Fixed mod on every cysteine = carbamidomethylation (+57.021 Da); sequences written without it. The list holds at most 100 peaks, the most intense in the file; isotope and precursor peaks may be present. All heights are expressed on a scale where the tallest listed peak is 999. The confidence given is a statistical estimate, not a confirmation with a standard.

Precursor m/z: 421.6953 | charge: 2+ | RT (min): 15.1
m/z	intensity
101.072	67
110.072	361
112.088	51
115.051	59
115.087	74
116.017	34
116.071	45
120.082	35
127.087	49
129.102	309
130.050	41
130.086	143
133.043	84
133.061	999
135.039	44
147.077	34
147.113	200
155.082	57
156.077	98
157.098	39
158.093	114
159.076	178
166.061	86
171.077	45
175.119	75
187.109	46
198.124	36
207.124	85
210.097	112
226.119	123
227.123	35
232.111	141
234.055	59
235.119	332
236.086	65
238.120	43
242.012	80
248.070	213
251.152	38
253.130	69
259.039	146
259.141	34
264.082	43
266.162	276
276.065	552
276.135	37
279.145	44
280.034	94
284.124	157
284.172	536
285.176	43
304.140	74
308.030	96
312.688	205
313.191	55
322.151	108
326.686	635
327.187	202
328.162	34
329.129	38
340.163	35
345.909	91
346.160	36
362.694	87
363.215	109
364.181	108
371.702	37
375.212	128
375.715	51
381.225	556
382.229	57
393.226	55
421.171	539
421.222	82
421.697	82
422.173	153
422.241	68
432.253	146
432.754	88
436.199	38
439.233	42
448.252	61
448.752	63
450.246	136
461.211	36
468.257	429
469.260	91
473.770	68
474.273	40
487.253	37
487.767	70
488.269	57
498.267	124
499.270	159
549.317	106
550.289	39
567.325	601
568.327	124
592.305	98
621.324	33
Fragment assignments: 147.113 is y1 +K; 284.172 is y2 +H; 381.225 is y3 +P; 468.257 is y4 +S; 567.325 is y5 +V; 364.181 is y6^2 +C; 276.065 is b2 +DC; 129.102 is y1-H2O; 130.086 is y1-NH3; 266.162 is y2-H2O; 363.215 is y3-H2O; 450.246 is y4-H2O; 226.119 is y4-NH3^2; 549.317 is y5-H2O; 248.070 is a2; 421.697 is precursor^2; 304.140 is int(SPH-H2O); 322.151 is int(SPH); 421.222 is int(VSPH); 110.072 is imm. H; 133.043 is imm. C(cam); 285.176 is y2 isotope; 382.229 is y3 isotope; 469.260 is y4 isotope; 568.327 is y5 isotope
Rank 1: DCVSPHK [firm, 99%]
PTMs: only the fixed ones | Error: +1.0 ppm | Share of listed intensity explained: 42% | Cleavages seen: 6 of 6 | Source protein: Beta-1,4-galactosyltransferase 1 (B4GALT1, P15291) | Position in protein: 171-177 | Organism: Homo sapiens | Residues whose order the peaks leave open: none

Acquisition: Sampled organism(s): Homo sapiens. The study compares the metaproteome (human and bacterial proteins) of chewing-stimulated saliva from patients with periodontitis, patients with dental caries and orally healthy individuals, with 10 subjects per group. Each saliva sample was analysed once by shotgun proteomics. Recorded for this sample: material: stimulated saliva; extract: LysC and trypsin digest; method: nano-LC C18 reversed phase, Q Exactive HF, top12 DDA HCD. The proteins underwent trypsin digestion. Fragment ions were generated by HCD.